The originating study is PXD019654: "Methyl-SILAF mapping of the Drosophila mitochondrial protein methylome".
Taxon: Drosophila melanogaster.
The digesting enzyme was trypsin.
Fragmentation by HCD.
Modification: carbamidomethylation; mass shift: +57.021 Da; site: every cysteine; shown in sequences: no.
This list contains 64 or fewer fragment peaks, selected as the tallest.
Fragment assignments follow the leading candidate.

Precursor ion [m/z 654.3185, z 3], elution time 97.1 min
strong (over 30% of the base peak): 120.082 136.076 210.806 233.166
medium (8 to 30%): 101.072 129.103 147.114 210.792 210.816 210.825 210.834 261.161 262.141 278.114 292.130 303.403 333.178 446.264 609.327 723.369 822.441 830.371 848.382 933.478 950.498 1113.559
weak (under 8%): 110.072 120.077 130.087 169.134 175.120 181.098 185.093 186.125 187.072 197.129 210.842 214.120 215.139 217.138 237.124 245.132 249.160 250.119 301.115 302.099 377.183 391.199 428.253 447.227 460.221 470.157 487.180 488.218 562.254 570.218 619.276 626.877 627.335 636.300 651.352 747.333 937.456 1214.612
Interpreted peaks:
147.114: y1 +K
262.141: y2 +D
333.178: y3 +A
446.264: y4 +I
609.327: y5 +Y
723.369: y6 +N
822.441: y7 +V
950.498: y8 +Q
1113.559: y9 +Y
1214.612: y10 +T
261.161: b2 +FI
447.227: b4 +AD
562.254: b5 +D
619.276: b6 +G
747.333: b7 +Q
848.382: b8 +T
129.103: y1-H2O
130.087: y1-NH3
428.253: y4-H2O
933.478: y8-NH3
830.371: b8-H2O
233.166: a2
186.125: int VN-CO
187.072: int AD
214.120: int VN
250.119: int NY-CO
278.114: int NY
292.130: int YQ
301.115: int DGQ
302.099: int ADD
377.183: int VNY
391.199: int YQV
101.072: imm. Q
120.082: imm. F
136.076: imm. Y
ID: FIADDGQTYQVNYIADK
Match probability: 99%
Chemical formula: C88H129N21O30
Calculated monoisotopic mass: 1959.9214 Da
Residues the ladder does not order: F1-I2, A3-D4